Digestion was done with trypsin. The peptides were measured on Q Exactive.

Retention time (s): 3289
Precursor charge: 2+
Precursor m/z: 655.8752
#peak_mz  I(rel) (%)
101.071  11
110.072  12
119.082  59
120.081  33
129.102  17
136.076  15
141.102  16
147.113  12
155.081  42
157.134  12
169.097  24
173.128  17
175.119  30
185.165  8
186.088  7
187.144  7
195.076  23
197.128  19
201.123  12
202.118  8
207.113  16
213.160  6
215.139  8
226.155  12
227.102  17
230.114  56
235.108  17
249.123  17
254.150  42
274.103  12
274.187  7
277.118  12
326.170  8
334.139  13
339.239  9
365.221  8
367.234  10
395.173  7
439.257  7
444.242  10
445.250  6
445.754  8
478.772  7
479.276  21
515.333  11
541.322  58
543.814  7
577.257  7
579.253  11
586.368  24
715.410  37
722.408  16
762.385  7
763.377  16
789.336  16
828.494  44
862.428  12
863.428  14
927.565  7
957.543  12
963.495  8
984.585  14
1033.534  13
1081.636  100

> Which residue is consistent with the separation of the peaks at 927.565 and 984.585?
Taking the difference yields 57.020, in agreement with glycine (G), residue mass 57.021.

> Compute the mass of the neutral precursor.
1309.736 Da = 2 × (m/z − 1.00728).

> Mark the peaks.
175.119  y1 +R
274.187  y2 +V
515.333  y5 +AAV
586.368  y6 +A
715.410  y7 +E
828.494  y8 +L
927.565  y9 +V
984.585  y10 +G
1081.636  y11 +P
541.322  y11^2+
230.114  b2 +TQ
202.118  a2
254.150  internal PGV
367.234  internal PGVL
101.071  Imm-Q

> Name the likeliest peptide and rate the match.
1. TQPGVLEAAAVVR, 0.99

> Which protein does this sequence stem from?
Non-ribosomal peptide synthetase/polyketide synthase (MXAN_3779, Q1D5W2), residues 6235 to 6247.

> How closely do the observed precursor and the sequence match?
Referenced to the computed m/z of 655.8750, the error is +0.3 ppm.

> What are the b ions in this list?
b2.